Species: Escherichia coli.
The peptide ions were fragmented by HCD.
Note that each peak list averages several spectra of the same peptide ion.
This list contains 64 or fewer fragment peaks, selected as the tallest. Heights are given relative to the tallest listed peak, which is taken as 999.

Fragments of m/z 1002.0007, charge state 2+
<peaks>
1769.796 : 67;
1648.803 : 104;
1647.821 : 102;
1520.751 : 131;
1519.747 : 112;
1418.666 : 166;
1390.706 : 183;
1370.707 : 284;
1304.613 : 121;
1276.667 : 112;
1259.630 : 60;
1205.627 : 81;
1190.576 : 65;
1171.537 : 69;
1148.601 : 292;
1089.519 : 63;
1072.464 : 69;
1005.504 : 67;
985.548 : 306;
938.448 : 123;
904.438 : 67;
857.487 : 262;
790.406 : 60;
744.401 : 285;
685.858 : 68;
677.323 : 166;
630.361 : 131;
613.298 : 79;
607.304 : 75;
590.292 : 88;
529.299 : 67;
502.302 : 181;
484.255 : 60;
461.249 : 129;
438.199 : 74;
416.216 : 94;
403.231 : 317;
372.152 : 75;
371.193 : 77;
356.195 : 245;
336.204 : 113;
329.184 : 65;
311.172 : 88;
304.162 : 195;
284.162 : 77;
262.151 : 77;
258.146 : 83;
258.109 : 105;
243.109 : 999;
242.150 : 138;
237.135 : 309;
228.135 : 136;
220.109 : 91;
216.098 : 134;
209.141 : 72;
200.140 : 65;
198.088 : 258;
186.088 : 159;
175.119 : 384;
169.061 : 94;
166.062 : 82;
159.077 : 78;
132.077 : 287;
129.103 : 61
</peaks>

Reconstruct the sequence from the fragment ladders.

Precursor: m/z 1002.0007; charge: 2+; neutral mass: 2001.987 Da.

y ladder, read from the C-terminal end, beginning with water plus a proton (19.018):
y1 175.119: +156.101 = R
y2 304.162: +129.043 = E
y3 403.231: +99.069 = V
y4 502.302: +99.071 = V
y5 630.361: +128.059 = Q
y6 744.401: +114.040 = N
y7 857.487: +113.086 = L/I
y8 985.548: +128.061 = Q
y9 1148.601: +163.053 = Y
y10 1276.667: +128.066 = Q
y11 1390.706: +114.039 = N
y12 1519.747: +129.041 = E
y13 1647.821: +128.074 = Q
From the last y ion up to MH+: 355.17 = a gap, left open

b series | from N-terminus | start H+ (1.007):
b2 243.109: +242.102 = a gap that could be N + Q
b3 356.195: +113.086 = L/I
b4 484.255: +128.060 = Q
b5 613.298: +129.043 = E

The steps fix [242.102]LQENQYQLNQVVER, where a mass stands for residues that they leave open. Mass does not tell L from I, so L stands for either.

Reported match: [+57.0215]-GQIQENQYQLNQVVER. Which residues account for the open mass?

[+57.0215]-GQ weighs 242.102, for the gap of 242.102.
Its calculated mass is 2001.987 Da, and the precursor gives 2001.987.

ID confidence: firm
Marked peaks: y(1)+ = 175.119, int. LN-CO = 200.140, int. LN = 228.135, int. QI = 242.150, b(2)+ = 243.109, int. QE = 258.109, y(2)+ = 304.162, b(3)+ = 356.195, int. IQE = 371.193, int. QEN = 372.152, y(3)+ = 403.231, b(4)+ = 484.255, y(4)+ = 502.302, b(5)+ = 613.298, y(5)+ = 630.361, y(6)+ = 744.401, y(7)+ = 857.487, y(8)+ = 985.548, y(9)+ = 1148.601, y(10)+ = 1276.667, y(11)+ = 1390.706, y(12)+ = 1519.747, y(12)+ isotope = 1520.751, y(13)+ = 1647.821, y(13)+ isotope = 1648.803